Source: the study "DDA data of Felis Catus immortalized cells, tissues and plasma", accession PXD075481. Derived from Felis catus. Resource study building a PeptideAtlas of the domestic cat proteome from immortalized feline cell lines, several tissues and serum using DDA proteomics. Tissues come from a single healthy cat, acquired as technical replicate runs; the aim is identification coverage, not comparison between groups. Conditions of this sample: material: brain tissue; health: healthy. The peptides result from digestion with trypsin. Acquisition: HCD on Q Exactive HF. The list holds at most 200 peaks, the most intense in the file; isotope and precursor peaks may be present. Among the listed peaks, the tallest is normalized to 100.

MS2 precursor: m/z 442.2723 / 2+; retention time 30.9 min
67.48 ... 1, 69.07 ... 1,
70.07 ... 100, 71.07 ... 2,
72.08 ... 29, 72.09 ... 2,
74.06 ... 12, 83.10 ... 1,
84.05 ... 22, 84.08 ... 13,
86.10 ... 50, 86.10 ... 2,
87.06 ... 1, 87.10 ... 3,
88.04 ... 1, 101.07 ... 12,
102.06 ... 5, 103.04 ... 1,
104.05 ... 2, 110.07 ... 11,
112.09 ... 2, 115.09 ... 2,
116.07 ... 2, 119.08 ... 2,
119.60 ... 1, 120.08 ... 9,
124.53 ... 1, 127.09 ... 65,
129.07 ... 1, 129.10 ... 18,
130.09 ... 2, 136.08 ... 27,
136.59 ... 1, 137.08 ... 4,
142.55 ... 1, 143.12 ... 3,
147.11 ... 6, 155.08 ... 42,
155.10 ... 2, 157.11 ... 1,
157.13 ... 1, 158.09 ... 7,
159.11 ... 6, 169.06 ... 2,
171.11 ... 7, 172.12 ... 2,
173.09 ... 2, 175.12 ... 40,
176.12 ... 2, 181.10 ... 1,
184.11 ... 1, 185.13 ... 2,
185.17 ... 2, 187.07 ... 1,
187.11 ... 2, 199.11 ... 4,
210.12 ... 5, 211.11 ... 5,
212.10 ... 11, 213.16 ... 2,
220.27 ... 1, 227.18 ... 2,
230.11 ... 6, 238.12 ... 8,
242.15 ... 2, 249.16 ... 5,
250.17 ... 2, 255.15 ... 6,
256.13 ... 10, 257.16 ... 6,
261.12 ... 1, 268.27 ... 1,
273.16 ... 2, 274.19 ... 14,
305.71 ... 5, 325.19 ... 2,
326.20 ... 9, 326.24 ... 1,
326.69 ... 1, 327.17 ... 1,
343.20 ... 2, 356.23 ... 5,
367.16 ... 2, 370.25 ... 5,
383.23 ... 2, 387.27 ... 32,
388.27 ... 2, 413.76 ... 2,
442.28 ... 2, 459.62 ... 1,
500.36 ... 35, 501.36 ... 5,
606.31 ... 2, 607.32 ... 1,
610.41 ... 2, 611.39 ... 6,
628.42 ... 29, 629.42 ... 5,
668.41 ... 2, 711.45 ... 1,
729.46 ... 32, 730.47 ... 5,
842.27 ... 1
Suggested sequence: GPTQILVR [confident]
PTMs: none; Theoretical neutral mass: 882.5287 Da; Mass error: +1.5 ppm; Share of listed intensity explained: 76%; Bond coverage: 7 of 7; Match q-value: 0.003; Protein match: Tenascin R (TNR, A0ABI7WG18); Protein positions: 506-513; Organism: Felis catus; Precursor neutral mass: 882.530 Da; Termini: one end was not made by the enzyme
Peaks accounted for:
70.07	imm P
71.07	imm P 13C
72.08	imm V
74.06	imm T
84.05	imm Q-NH3
86.10	imm L/I
87.10	imm L/I 13C
101.07	imm Q
112.09	imm R-NH3
127.09	a2
155.08	b2
157.11	y1-H2O
158.09	y1-NH3
171.11	int(PT-CO)
172.12	int(PT-CO) 13C
175.12	y1
176.12	y1 13C
181.10	int(PT-H2O)
185.17	int(LV-CO)
199.11	int(PT)
212.10	int(TQ-H2O)
213.16	int(LV)
227.18	int(IL)
230.11	int(TQ)
238.12	b3-H2O
242.15	int(QI)
256.13	b3
257.16	y2-NH3
274.19	y2
325.19	int(TQI-H2O)
343.20	int(TQI)
356.23	y6-H2O(2+)
367.16	b4-NH3
370.25	y3-NH3
387.27	y3
388.27	y3 13C
413.76	y7(2+)
500.36	y4
501.36	y4 13C
611.39	y5-NH3
628.42	y5
629.42	y5 13C
711.45	y6-H2O
729.46	y6
730.47	y6 13C